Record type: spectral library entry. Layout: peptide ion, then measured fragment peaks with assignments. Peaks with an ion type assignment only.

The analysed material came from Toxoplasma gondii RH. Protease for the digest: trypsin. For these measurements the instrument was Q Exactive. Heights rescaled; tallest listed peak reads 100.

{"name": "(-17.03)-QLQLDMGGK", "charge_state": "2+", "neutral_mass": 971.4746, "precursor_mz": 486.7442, "peakList": {"507.223": [34, "y_5"], "392.195": [29, "y_4"], "365.679": [29, "y_7-H2O²⁺"], "353.180": [29, "b_3"], "261.154": [37, "y_3"], "225.123": [100, "b_2"], "197.128": [82, "a_2"], "129.102": [65, "y_1-H2O"], "101.071": [24, "imm Q"]}}
Estimated probability: 99%